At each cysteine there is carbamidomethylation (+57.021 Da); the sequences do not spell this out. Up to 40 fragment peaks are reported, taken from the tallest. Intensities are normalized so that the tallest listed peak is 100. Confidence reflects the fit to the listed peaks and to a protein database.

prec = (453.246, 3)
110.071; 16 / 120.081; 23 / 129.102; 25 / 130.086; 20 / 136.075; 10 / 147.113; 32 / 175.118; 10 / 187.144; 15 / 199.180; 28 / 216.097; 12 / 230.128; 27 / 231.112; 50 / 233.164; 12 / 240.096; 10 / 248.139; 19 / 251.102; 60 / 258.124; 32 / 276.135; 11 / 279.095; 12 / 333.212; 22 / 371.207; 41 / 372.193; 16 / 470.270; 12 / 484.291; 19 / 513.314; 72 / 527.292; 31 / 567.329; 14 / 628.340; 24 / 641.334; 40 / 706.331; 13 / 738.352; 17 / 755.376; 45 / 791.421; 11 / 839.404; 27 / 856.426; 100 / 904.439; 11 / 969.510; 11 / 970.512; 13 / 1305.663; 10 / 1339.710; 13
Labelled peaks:
| m/z | ion |
|---|---|
| 147.11 | y1 |
| 333.21 | y3 |
| 470.27 | y4 |
| 527.29 | y5 |
| 641.33 | y6 |
| 755.38 | y7 |
| 856.43 | y8 |
| 969.51 | y9 |
| 276.14 | b2 |
| 129.10 | y1-H2O |
| 130.09 | y1-NH3 |
| 738.35 | y7-NH3 |
| 839.40 | y8-NH3 |
| 258.12 | b2-H2O |
| 371.21 | b3-H2O |
| 372.19 | b3-NH3 |
| 484.29 | b4-H2O |
| 248.14 | a2 |
| 216.10 | internal TN |
| 110.07 | immonium H |
| 120.08 | immonium F |
| 970.51 | y9 M+1 |
Hits:
  QFLLTNNGHSVK | 99%
Mods: none; Chemical formula: C60H96N18O18; Theoretical neutral mass: 1356.7150 Da; Explained intensity: 59%; Neutral mass: 1356.716 Da; Residues whose order the peaks leave open: Q1-F2, S10-V11

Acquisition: Experimental condition: material: cells. Proteolysis was carried out with trypsin. Instrument | Orbitrap Fusion Lumos.